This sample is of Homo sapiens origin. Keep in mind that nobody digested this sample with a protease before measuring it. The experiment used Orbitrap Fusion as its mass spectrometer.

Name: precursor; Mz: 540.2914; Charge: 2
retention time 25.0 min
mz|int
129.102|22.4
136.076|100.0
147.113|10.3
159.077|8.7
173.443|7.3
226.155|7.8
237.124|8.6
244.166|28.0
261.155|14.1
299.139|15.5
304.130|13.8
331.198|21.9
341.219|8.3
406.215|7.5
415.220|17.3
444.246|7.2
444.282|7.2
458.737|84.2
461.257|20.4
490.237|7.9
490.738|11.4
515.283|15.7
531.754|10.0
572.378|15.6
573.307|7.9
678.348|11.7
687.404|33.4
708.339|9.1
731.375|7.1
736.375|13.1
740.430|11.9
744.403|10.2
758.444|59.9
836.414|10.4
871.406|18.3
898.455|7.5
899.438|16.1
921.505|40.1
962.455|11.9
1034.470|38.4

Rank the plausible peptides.
* GTYADKLSPK [almost certain, 99%]

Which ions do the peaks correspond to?
| m/z | ion |
|---|---|
| 129.102 | y1-H2O |
| 136.076 | imm(Y) |
| 147.113 | y1 |
| 159.077 | b2 |
| 226.155 | y2-H2O |
| 244.166 | y2 |
| 304.130 | b3-H2O |
| 331.198 | y3 |
| 444.246 | DKLS internal |
| 444.282 | y4 |
| 461.257 | y8++ |
| 572.378 | y5 |
| 687.404 | y6 |
| 731.375 | b7-H2O |
| 740.430 | y7-H2O |
| 758.444 | y7 |
| 836.414 | b8 |
| 921.505 | y8 |

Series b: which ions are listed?
b2 and b8.

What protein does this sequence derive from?
Probable E3 ubiquitin-protein ligase HERC1 (HERC1, Q15751), residues 1827 to 1836.

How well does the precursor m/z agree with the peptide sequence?
The calculated m/z comes out at 540.2902, for an error of +2.2 ppm.

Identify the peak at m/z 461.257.
The m/z 461.257 peak is y8++, meaning the last 8 residues (YADKLSPK), charge 2+.